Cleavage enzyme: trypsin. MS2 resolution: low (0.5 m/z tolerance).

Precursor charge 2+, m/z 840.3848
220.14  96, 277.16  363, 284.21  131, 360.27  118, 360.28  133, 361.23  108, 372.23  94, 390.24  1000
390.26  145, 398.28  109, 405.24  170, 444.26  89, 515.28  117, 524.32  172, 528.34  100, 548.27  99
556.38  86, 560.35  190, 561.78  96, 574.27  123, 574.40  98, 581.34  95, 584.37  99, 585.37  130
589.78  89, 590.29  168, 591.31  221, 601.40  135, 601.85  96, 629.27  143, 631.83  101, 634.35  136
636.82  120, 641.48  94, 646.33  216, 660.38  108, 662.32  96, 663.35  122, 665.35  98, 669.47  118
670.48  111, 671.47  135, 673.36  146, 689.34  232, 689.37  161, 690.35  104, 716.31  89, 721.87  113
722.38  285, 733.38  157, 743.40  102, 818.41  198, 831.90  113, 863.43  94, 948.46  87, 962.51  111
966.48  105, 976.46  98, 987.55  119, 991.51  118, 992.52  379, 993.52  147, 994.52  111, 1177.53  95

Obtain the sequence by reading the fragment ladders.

Precursor m/z = 840.3848, charge = 2+, neutral mass = 1678.755 Da.

Here is the y series, read from the C-terminus and starting from water plus a proton (19.018):
y2 220.14: +201.12 = possibly N + S
y3 277.16: +57.02 = G
y4 390.24: +113.08 = L/I
y6 560.35: +170.11 = possibly A + V, or G + L/I
y7 689.34: +128.99 = E
y8 818.41: +129.07 = E
Subtracting the last y ion from MH+: 861.35 = an unresolved gap

b series, N-terminal end first, starting from the mass of a proton (1.007):
b ion 405.24: +404.23 = an unresolved gap
b ion 591.31: +186.07 = W
b ion 662.32: +71.01 = A
b ion 733.38: +71.06 = A
b ion 991.51: +258.13 = a mass that would fit E + E
b ion 1177.53: +186.02 = possibly W, or A + D, or E + G, or S + V

Joining the ladders at b 733.38 and y 818.41: 128.98 = E
Joining the ladders at b 1177.53 and y 560.35: 57.11 = G
Joining the ladders at b 1177.53 and y 390.24: 113.00 = L/I

From these steps alone: <gap 404.23>WAAEEEGLLG<gap 201.12>. I and L are not distinguished.

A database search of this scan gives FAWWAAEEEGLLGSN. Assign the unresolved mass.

The gap of 404.23 is FAW, calculated 404.185.
The gap of 201.12 is SN, calculated 201.075.
Its calculated mass is 1678.763 Da, and the precursor gives 1678.755.

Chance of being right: 0.99
Annotation: [(220.14, "y2 +SN"), (277.16, "y3 +G"), (390.24, "y4 +L"), (560.35, "y6 +GL"), (689.34, "y7 +E"), (818.41, "y8 +E"), (405.24, "b3 +FAW"), (591.31, "b4 +W"), (662.32, "b5 +A"), (733.38, "b6 +A"), (991.51, "b8 +EE"), (1177.53, "b10 +EG"), (372.23, "y4-H2O"), (634.35, "a5")]